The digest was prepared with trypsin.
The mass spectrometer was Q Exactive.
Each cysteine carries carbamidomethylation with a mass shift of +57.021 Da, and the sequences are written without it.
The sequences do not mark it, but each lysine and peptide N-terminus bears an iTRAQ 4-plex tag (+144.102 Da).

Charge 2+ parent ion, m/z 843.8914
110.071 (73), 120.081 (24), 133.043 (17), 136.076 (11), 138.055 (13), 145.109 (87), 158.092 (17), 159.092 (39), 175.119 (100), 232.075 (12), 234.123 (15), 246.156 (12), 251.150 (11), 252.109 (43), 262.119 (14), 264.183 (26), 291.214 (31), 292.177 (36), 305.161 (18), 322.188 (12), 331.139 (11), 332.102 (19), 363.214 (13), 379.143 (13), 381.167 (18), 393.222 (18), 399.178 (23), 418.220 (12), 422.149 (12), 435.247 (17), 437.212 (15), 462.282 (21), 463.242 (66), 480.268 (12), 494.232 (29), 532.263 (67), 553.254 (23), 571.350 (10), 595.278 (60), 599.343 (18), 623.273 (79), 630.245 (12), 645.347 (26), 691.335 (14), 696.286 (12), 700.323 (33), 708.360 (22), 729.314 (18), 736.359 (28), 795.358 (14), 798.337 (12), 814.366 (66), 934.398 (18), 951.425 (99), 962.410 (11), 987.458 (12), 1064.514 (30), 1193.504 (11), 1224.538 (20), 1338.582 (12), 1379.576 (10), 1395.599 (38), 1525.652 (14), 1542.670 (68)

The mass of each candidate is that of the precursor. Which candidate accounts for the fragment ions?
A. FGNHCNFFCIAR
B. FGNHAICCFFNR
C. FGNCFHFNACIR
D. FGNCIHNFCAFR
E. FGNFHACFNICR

The answer is D, FGNCIHNFCAFR.

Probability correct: 99%
Identified fragments:
175.119: y1
322.188: y2
393.222: y3
553.254: y4
700.323: y5
814.366: y6
951.425: y7
1064.514: y8
1224.538: y9
1338.582: y10
1395.599: y11
292.177: b1
463.242: b3
623.273: b4
736.359: b5
437.212: b6^2+
987.458: b7
494.232: b7^2+
158.092: y1-17
305.161: y2-17
399.178: y6-17^2+
934.398: y7-17
264.183: a1
435.247: a3
595.278: a4
708.360: a5
232.075: internal-CA
234.123: internal-NF-28
251.150: internal-IH
252.109: internal-HN
262.119: internal-NF
332.102: internal-GNC
379.143: internal-FCA
422.149: internal-NFC
110.071: H immonium
120.081: F immonium
133.043: C(cam) immonium
145.109: intact tag